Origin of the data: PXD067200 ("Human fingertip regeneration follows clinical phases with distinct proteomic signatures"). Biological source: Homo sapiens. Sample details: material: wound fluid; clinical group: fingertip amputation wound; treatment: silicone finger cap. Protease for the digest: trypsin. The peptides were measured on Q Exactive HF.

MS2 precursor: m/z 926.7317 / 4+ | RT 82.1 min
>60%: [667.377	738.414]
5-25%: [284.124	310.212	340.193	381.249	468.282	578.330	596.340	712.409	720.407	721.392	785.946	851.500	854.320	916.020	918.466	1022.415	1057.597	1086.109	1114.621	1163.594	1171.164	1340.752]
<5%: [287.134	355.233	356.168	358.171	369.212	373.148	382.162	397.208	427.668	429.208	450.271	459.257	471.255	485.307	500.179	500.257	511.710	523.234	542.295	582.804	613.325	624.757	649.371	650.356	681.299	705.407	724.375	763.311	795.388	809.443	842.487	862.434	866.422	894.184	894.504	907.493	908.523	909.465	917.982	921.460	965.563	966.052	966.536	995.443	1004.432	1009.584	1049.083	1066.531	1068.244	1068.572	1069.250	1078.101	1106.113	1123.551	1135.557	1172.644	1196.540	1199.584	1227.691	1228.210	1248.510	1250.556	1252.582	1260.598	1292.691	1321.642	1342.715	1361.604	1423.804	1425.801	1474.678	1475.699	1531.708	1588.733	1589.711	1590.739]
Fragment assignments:
ion	m/z
b7²⁺	427.668
b9²⁺	511.710
b11²⁺	624.757
b12²⁺	681.299
y6	720.407
b7	854.320
y16²⁺	966.536
b9	1022.415
b20²⁺	1066.531
y19-H2O²⁺	1078.101
b11	1248.510
b12	1361.604
y12	1425.801
b13	1474.678
b14	1531.708
b15	1588.733
Suggested sequence: THTC(+57.02)PPC(+57.02)PAPELLGGPSVFLFPPK(+43.01)PKDTLMISR
ID confidence: 25%
Also possible: THTC(+57.02)PPC(+57.02)PAPELLGGPSVFLFPPKPK(+43.01)DTLMISR, probability 15%
The doubt is over which residue is modified.